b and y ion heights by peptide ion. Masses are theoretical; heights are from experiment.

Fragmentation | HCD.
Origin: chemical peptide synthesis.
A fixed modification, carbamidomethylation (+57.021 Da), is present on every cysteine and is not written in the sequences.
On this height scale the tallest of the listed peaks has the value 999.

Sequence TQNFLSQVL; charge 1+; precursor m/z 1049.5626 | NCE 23
[230.114, 30] <b2>, [344.156, 40] <b3>, [359.229, 20] <y3>, [446.261, 30] <y4>, [491.225, 200] <b4>,
[604.309, 360] <b5>, [691.341, 130] <b6>, [706.413, 50] <y6>, [819.400, 320] <b7>, [820.456, 80] <y7>,
[918.468, 999] <b8>

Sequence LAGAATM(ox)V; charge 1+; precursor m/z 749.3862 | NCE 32
[185.128, 110] <b2>, [242.150, 380] <b3>, [265.122, 989] <y2>, [313.187, 400] <b4>, [366.169, 999] <y3>,
[384.224, 200] <b5>, [437.206, 240] <y4>, [485.272, 170] <b6>, [508.244, 40] <y5>, [565.265, 130] <y6>,
[632.307, 130] <b7>, [636.302, 60] <y7>

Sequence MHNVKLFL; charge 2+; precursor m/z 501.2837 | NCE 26
[132.102, 310] <y1>, [269.107, 999] <b2>, [279.170, 509] <y2>, [362.202, 80] <b6^2>, [383.150, 180] <b3>,
[435.763, 829] <y7^2>, [482.218, 180] <b4>, [520.349, 130] <y4>, [610.313, 120] <b5>, [619.418, 130] <y5>,
[723.397, 350] <b6>, [733.461, 579] <y6>

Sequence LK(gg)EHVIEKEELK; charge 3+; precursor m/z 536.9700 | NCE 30
[147.113, 290] <y1>, [243.140, 30] <b3^2>, [260.197, 480] <y2>, [311.669, 240] <b4^2>, [323.692, 40] <y5^2>,
[356.229, 80] <b2>, [361.203, 250] <b5^2>, [388.213, 20] <y6^2>, [389.239, 80] <y3>, [417.745, 110] <b6^2>,
[444.755, 210] <y7^2>, [482.267, 100] <b7^2>, [485.272, 50] <b3>, [494.290, 200] <y8^2>, [546.314, 30] <b8^2>,
[562.819, 180] <y9^2>, [610.835, 110] <b9^2>, [622.331, 609] <b4>, [627.340, 699] <y10^2>, [646.377, 200] <y5>,
[675.357, 490] <b10^2>, [721.399, 290] <b5>, [731.899, 180] <b11^2>, [748.409, 999] <y11^2>, [775.420, 539] <y6>,
[834.483, 60] <b6>, [888.504, 529] <y7>, [963.526, 90] <b7>, [987.572, 130] <y8>, [1124.631, 30] <y9>

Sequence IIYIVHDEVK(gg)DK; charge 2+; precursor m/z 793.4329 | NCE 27
[147.113, 80] <y1>, [227.175, 360] <b2>, [262.140, 130] <y2>, [390.239, 659] <b3>, [492.741, 130] <y7^2>,
[503.323, 260] <b4>, [504.278, 140] <y3>, [542.275, 160] <y8^2>, [598.817, 210] <y9^2>, [602.391, 100] <b5>,
[603.346, 90] <y4>, [680.349, 979] <y10^2>, [720.380, 60] <b11^2>, [732.389, 110] <y5>, [736.891, 250] <y11^2>,
[739.450, 90] <b6>, [847.416, 410] <y6>, [854.477, 50] <b7>, [983.520, 80] <b8>, [984.474, 999] <y7>,
[1082.588, 100] <b9>, [1083.543, 729] <y8>, [1196.627, 220] <y9>, [1324.726, 70] <b10>, [1359.690, 390] <y10>,
[1439.753, 80] <b11>